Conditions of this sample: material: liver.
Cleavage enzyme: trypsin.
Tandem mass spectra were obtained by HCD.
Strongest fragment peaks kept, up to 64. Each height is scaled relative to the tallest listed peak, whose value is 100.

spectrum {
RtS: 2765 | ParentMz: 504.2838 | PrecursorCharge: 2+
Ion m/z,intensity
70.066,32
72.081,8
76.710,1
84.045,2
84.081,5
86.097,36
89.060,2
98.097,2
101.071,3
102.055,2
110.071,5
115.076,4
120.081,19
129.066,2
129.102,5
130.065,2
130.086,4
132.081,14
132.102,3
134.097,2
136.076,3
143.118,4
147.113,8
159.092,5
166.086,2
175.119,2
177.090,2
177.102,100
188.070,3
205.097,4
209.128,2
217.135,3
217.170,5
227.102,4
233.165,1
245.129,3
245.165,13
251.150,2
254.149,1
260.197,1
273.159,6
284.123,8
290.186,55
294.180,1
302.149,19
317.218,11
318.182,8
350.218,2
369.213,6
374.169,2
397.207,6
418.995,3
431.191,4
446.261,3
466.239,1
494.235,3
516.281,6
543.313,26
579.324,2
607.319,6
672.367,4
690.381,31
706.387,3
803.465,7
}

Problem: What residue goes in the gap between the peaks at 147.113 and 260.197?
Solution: The peaks are 113.084 apart, matching leucine or isoleucine (L/I) with residue mass 113.084.

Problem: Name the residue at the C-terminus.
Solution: Lysine, i.e. K.

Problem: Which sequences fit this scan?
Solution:
  (+57.02)-FLFPEGIK (prob. 85%)

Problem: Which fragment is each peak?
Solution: 70.07 immonium P, 84.05 immonium E-H2O, 84.08 immonium K-NH3, 86.10 immonium L/I, 102.06 immonium E, 120.08 immonium F, 129.10 y1-H2O, 130.09 y1-NH3, 147.11 y1, 177.10 a1, 205.10 b1, 217.14 internal FP-CO, 227.10 internal PE, 245.13 internal FP, 260.20 y2, 284.12 internal PEG, 290.19 a2, 317.22 y3, 318.18 b2, 374.17 internal FPE, 397.21 internal PEGI, 431.19 internal FPEG, 446.26 y4, 543.31 y5, 672.37 y6-H2O, 690.38 y6, 803.47 y7

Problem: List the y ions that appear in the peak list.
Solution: y1, y2, y3, y4, y5, y6 and y7.

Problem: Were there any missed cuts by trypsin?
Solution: No site was missed.

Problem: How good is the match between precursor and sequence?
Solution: The expected m/z is 504.2817, making the error +4.2 ppm.

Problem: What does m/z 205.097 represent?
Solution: It is b1 at m/z 205.097: the first residue (F), charge 1+.